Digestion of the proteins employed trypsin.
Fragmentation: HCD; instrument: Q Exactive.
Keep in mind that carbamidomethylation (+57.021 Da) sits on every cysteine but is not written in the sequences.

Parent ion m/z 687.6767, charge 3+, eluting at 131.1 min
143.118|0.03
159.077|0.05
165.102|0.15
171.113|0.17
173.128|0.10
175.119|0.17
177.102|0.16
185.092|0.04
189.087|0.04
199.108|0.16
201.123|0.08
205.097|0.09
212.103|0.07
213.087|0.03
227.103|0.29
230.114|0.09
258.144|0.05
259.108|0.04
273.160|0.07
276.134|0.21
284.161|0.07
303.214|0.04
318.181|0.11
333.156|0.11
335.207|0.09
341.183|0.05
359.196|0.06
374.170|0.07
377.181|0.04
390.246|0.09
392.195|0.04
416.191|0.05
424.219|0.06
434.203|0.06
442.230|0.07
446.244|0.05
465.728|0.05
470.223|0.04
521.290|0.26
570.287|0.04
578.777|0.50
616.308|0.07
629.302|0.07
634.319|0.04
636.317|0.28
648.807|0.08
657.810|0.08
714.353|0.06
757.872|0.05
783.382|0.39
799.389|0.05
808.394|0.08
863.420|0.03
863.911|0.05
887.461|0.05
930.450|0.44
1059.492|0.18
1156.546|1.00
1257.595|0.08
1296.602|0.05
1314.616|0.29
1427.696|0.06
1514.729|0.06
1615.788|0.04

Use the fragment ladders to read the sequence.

A precursor at m/z 687.6767 with charge 3+ means a neutral mass of 2060.008 Da.

We read the y series from the C-terminus, starting from water plus a proton (19.018):
y1 175.119: +156.101 = R
y2 303.214: +128.095 = K
y3 390.246: +87.032 = S
y4 521.290: +131.044 = M
y5 636.317: +115.027 = D
y6 783.382: +147.065 = F
y7 930.450: +147.068 = F
y8 1059.492: +129.042 = E
y9 1156.546: +97.054 = P
y10 1257.595: +101.049 = T
y11 1314.616: +57.021 = G
y12 1427.696: +113.080 = L/I
y13 1514.729: +87.033 = S
y14 1615.788: +101.059 = T
Between the last y ion and the whole peptide (MH+): 445.23 = an unassigned stretch

The b ions, taken from the N-terminus, build up from a proton (1.007):
b2 171.113: +170.106 = a gap, perhaps A + V, or G + L/I
b3 318.181: +147.068 = F
b4 446.244: +128.063 = Q
b6 634.319: +188.075 = a gap, perhaps G + M, or S + T

Combined: <170.106>FQTSLGTPEFFDMSKR. These steps give only the mass of each gap. Any L could be I.

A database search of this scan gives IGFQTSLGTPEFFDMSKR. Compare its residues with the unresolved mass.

IG accounts for the 170.106 gap (calc. 170.106).
Peptide mass: 2060.004 Da (calculated).

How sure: 99%
Annotation: 175.119 y1, 303.214 y2, 390.246 y3, 521.290 y4, 636.317 y5, 783.382 y6, 392.195 y6++, 930.450 y7, 465.728 y7++, 1059.492 y8, 1156.546 y9, 578.777 y9++, 1257.595 y10, 629.302 y10++, 1314.616 y11, 657.810 y11++, 1427.696 y12, 714.353 y12++, 1514.729 y13, 757.872 y13++, 1615.788 y14, 808.394 y14++, 171.113 b2, 318.181 b3, 446.244 b4, 634.319 b6, 1296.602 y11-H2O, 648.807 y11-H2O++, 799.389 y14-H2O++, 863.420 y15-H2O++, 863.911 y15-NH3++, 616.308 b6-H2O, 887.461 b9-H2O, 143.118 a2, 159.077 int(GT), 173.128 int(SL-CO), 177.102 int(GF-CO), 189.087 int(TS), 199.108 int(TP), 201.123 int(SL), 205.097 int(GF), 212.103 int(QT-H2O), 227.103 int(PE), 230.114 int(QT), 258.144 int(SLG), 276.134 int(FQ), 333.156 int(GFQ), 374.170 int(PEF), 377.181 int(FQT), 434.203 int(GFQT)